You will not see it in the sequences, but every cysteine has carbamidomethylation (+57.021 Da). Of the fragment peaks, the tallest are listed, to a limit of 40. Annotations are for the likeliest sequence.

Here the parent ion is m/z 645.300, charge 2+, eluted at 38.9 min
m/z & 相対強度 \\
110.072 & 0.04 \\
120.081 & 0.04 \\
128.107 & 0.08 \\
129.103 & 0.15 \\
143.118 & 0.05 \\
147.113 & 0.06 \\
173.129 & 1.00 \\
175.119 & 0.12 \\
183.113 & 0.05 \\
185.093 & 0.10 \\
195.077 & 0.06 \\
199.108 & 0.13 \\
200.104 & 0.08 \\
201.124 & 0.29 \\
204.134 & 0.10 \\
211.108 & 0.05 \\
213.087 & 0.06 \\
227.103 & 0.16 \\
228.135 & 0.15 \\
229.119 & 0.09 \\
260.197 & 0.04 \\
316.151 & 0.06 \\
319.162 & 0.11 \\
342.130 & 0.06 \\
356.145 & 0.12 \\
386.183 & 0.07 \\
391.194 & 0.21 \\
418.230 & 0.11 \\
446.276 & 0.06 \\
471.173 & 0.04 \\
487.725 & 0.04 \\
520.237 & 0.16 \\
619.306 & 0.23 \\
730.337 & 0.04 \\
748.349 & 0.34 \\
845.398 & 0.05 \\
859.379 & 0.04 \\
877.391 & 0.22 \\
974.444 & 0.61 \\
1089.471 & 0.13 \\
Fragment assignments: {"a2": 173.129, "y8": 974.444, "y6": 748.349, "b2": 201.124, "y5": 619.306, "y7": 877.391, "y3": 391.194, "int. PE": 227.103, "y4": 520.237, "int. PE-CO": 199.108, "y9": 1089.471, "int. PEE": 356.145, "int. DP-CO": 185.093, "int. ID": 229.119, "int. DP": 213.087, "int. DPE": 342.130, "b3": 316.151, "b2-H2O": 183.113, "y6-H2O": 730.337, "y7-H2O": 859.379, "int. DPEE": 471.173, "y8++": 487.725}
Sequence: SIDPEEVESRE, near certain
Modifications: none | Formula: C52H84N14O24 | Calculated monoisotopic mass: 1288.5783 Da | Cleavages seen: 7 of 10 | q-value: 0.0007 | Residues the ladder does not order: S1-I2, S9-E11

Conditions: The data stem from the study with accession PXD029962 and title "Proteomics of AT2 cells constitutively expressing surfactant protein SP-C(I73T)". Derived from Mus musculus. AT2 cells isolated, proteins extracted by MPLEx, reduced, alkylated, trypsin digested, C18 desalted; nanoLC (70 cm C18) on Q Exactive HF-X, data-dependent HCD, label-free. Experimental condition: strain: C57BL/6J; material: isolated lung alveolar type 2 cells; genotype: Sftpc I73T knock-in (I73T/CreERT). Protease used: trypsin. Tandem mass spectra were obtained by HCD.